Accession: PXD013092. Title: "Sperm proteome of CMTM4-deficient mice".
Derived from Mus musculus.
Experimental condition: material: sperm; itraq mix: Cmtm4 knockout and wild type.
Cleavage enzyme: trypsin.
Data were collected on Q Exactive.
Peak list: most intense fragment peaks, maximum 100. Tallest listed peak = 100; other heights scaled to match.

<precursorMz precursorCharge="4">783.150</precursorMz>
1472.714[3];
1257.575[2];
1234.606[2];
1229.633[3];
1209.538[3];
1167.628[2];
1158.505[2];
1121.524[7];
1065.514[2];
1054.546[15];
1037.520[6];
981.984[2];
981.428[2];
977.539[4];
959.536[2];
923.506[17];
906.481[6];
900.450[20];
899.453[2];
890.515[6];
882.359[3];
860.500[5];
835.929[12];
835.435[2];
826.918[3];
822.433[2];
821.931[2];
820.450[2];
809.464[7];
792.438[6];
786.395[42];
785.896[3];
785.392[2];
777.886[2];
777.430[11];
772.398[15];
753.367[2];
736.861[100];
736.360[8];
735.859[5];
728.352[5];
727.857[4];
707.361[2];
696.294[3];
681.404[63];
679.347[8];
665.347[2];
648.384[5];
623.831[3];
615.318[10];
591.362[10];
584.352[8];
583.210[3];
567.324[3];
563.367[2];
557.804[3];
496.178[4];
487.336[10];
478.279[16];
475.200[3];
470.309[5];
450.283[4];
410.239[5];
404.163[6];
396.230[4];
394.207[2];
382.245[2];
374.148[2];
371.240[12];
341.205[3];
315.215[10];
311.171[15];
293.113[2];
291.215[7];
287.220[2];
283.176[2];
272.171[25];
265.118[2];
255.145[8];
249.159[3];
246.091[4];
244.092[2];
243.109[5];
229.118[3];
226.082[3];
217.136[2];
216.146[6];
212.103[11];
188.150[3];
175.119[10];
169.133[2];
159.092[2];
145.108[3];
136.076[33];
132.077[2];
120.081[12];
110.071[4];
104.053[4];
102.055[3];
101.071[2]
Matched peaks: 175.12 is y1 | 272.17 is y2 | 371.24 is y3 | 470.31 is y4 | 584.35 is y5 | 681.40 is y6 | 341.21 is y6++ | 809.46 is y7 | 923.51 is y8 | 1054.55 is y9 | 1167.63 is y10 | 216.15 is b1 | 315.22 is b2 | 478.28 is b3 | 591.36 is b4 | 648.38 is b5 | 777.43 is b6 | 890.52 is b7 | 977.54 is b8 | 557.80 is b9++ | 1229.63 is b10 | 615.32 is b10++ | 679.35 is b11++ | 1472.71 is b12 | 736.86 is b12++ | 786.40 is b13++ | 835.93 is b14++ | 900.45 is b15++ | 981.98 is b16++ | 255.15 is y2-NH3 | 567.32 is y5-NH3 | 792.44 is y7-NH3 | 906.48 is y8-NH3 | 1037.52 is y9-NH3 | 959.54 is b8-H2O | 727.86 is b12-H2O++ | 728.35 is b12-NH3++ | 777.89 is b13-NH3++ | 826.92 is b14-H2O++ | 188.15 is a1 | 287.22 is a2 | 450.28 is a3 | 563.37 is a4 | 212.10 is PN internal | 229.12 is VE internal | 243.11 is NQ internal | 244.09 is DQ internal | 246.09 is MN internal | 265.12 is EY-CO internal | 293.11 is EY internal | 311.17 is PNV internal | 374.15 is MNQ internal | 410.24 is PNVV internal | 496.18 is HDQD internal | 101.07 is imm. Q | 102.06 is imm. E | 104.05 is imm. M | 110.07 is imm. H | 136.08 is imm. Y | 145.11 is tag ion
Best match: (itraq4)-AVYLGELSHDQDVVEYIMNQPNVVPR 0.99
Mods: an iTRAQ 4-plex tag on the N-terminus
Elemental formula: C136[13C]3H217N36[15N]O43S
Explained intensity: 80%
Backbone bonds with an ion: 25 of 25
Protein match: UDP-glucose:glycoprotein glucosyltransferase 1 (Uggt1, Q6P5E4)
Position in protein: 669-694
Protein's organism: Mus musculus
Observed mass: 3128.571 Da
Stretches of unproven order: none